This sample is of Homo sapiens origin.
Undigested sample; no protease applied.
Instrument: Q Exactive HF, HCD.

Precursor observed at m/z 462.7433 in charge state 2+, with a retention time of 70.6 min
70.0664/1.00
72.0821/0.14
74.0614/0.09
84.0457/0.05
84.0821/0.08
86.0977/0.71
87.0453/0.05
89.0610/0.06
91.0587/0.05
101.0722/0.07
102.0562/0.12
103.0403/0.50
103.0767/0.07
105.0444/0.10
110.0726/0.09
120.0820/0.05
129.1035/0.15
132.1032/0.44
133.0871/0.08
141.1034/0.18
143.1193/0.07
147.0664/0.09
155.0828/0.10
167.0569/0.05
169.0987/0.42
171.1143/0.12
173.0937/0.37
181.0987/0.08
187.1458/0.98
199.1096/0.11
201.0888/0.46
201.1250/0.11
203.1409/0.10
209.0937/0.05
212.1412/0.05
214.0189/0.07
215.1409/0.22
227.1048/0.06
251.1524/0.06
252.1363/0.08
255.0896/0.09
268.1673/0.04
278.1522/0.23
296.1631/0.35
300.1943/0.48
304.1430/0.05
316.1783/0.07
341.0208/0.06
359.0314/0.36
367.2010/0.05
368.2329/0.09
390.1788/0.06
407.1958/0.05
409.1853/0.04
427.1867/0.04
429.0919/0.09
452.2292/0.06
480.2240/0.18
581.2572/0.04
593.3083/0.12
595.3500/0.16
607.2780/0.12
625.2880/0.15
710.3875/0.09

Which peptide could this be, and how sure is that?
* AEEPPTPAL 0.99

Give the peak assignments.
70.0664 = immonium P, 86.0977 = immonium L/I, 300.1943 = y3, 201.0888 = b2, 132.1032 = y1, 173.0937 = a2, 296.1631 = internal PPT, 278.1522 = internal PPT-H2O, 595.3500 = y6, 625.2880 = b6, 102.0562 = immonium E, 607.2780 = b6-H2O, 203.1409 = y2, 74.0614 = immonium T, 84.0457 = immonium E-H2O, 367.2010 = internal PTPA, 427.1867 = b4

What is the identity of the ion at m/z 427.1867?
mz=427.1867; ion=b4; description=the first 4 residues (AEEP), charge 1+